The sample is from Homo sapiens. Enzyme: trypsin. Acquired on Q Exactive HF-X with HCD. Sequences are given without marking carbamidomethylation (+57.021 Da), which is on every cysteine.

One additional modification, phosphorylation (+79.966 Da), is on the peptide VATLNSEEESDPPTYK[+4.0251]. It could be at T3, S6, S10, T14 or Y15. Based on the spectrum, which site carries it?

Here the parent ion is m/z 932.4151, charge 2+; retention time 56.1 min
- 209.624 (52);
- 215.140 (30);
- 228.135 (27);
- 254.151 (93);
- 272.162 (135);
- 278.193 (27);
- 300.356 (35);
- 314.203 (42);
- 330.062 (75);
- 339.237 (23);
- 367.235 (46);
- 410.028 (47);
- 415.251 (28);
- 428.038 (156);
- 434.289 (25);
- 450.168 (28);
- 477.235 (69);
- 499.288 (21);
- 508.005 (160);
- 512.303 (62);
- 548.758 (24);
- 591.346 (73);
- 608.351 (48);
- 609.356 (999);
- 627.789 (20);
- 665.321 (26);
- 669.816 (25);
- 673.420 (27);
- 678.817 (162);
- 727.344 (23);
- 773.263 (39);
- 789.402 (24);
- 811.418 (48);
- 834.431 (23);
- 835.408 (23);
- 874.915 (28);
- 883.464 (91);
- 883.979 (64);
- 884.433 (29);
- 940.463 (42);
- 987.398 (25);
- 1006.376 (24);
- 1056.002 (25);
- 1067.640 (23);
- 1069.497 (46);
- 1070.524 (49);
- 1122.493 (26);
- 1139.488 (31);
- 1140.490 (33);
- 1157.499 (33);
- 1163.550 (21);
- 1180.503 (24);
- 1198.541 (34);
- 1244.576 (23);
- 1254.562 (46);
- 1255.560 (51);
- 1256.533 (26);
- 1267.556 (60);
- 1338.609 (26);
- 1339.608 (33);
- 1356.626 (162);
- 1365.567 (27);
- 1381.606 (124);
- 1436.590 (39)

Answer: S6 (VATLNS[+79.9663]EEESDPPTYK[+4.0251]). S6 fits b3 at 272.162 and b5 at 499.288; the alternative, T3, fails to. The fragment evidence, y7 at 811.418, y8 at 940.463 and y9 at 1069.497, agrees with S6 but not with S10. Take y4 at 512.303, y5 at 609.356 and y7 at 811.418: this evidence fits S6 and not T14.

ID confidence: 99%
Peak assignments: y5 at 609.356; b3 at 272.162; y12-H3PO4 at 1381.606; b3-H2O at 254.151; y5-H2O at 591.346; y4 at 512.303; y11-H3PO4 at 1267.556; b12-H3PO4 13C at 1255.560; y7 at 811.418; y9 at 1069.497; b12-H3PO4 at 1254.562; b4-H2O at 367.235; y8 at 940.463; y2 at 314.203; y10 at 1198.541; b11-H3PO4 at 1157.499; internal-TL at 215.140; y3 at 415.251; internal-LN at 228.135; b5 at 499.288